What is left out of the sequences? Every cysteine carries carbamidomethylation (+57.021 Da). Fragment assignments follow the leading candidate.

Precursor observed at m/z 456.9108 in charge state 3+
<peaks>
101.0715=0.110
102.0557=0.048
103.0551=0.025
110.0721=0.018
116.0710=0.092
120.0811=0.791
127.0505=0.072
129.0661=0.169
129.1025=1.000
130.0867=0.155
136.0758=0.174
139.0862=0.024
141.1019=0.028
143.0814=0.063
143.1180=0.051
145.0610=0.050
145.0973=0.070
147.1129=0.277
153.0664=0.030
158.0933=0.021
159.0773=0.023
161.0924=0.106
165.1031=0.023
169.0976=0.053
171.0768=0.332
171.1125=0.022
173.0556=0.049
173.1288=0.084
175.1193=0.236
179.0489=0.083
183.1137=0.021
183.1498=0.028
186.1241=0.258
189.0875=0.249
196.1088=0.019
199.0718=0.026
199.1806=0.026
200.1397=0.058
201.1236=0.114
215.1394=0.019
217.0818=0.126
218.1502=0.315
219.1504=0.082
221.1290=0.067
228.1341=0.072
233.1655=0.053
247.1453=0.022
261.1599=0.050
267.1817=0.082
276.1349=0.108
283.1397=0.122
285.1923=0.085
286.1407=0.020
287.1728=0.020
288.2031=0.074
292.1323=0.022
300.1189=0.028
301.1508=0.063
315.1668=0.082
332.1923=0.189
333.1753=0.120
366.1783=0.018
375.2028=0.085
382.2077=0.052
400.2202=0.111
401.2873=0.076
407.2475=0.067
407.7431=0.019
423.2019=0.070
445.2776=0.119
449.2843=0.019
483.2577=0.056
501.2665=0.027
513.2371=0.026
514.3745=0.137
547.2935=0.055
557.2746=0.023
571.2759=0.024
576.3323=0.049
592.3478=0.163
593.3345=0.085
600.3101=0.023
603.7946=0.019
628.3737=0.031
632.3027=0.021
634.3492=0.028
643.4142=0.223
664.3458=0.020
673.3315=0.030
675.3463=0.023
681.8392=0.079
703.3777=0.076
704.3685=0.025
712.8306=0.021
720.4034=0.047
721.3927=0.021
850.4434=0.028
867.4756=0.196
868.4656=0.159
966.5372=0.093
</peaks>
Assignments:
mz,ion
147.1129,y1+
218.1502,y2+
332.1923,y3+
445.2776,y4+
592.3478,y5+
720.4034,y6+
867.4756,y7+
966.5372,y8+
576.3323,y10++
217.0818,b2+
501.2665,b5+
129.1025,y1-H2O+
130.0867,y1-NH3+
200.1397,y2-H2O+
201.1236,y2-NH3+
315.1668,y3-NH3+
703.3777,y6-NH3+
850.4434,y7-NH3+
199.0718,b2-H2O+
483.2577,b5-H2O+
189.0875,a2+
285.1923,GKV internal
301.1508,DGK internal
375.2028,VFQ internal
400.2202,DGKV internal
423.2019,FQF internal
101.0715,imm(Q)
120.0811,imm(F)
Putative peptide: TDGKVFQFLNAK at M+1, 85%; or another sequence or form, 15%
Elemental formula: C63H98N16O18
Theoretical neutral mass: 1366.7245 Da
Intensity explained: 51%
Backbone bonds with an ion: 9 of 11
From protein: Large ribosomal subunit protein eL24 (RPL24, P83731)
Protein positions: 24-35
Precursor neutral mass: 1367.711 Da (M+1 peak)
Order taken from the database: T1-D2, G3-K4

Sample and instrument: organism=Homo sapiens. Conditions of this sample: material: peripheral blood mononuclear cells; treatment: inflammatory stimulation plus dexamethasone; extract: nuclear proteins; method: Q Exactive LC-MS/MS. The proteins underwent trypsin digestion. For these spectra the fragmentation method was HCD.